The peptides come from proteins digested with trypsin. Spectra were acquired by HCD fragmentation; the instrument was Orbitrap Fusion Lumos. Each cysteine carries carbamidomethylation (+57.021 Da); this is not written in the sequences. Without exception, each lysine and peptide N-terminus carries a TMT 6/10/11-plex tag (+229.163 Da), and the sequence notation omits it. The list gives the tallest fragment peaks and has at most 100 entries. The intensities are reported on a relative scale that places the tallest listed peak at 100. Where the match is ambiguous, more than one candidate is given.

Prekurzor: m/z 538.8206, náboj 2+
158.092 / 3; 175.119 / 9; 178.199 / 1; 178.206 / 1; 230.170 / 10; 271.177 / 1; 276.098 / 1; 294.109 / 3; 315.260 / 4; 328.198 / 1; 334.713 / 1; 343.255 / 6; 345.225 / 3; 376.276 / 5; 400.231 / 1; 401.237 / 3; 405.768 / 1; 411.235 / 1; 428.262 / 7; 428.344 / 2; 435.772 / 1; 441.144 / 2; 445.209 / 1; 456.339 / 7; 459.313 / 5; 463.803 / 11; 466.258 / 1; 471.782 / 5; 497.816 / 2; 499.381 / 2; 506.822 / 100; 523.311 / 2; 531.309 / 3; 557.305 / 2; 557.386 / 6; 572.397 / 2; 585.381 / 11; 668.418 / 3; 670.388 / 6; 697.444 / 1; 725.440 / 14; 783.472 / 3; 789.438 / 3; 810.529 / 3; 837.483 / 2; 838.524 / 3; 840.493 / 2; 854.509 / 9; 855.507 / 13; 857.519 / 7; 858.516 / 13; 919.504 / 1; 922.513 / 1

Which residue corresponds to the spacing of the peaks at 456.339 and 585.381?
The residue mass of glutamate (E) is 129.043, which matches the gap of 129.042.

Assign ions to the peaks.
y1-17 (158.092); y1 (175.119); intact tag (230.170); y2-17 (271.177); a1 (315.260); y3-17 (328.198); b1 (343.255); y3 (345.225); y4-64 (428.262); a2 (428.344); b2 (456.339); p-64^2+ (506.822); y5-64 (557.305); a3 (557.386); b3 (585.381); b4-64 (668.418); y6-64 (670.388); b5-64 (725.440); b5 (789.438); b6-64 (838.524)

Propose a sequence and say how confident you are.
LLEM[Oxidation]GLR
Probability: 0.99
Lower-ranked matches: none found

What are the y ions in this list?
y1 and y3.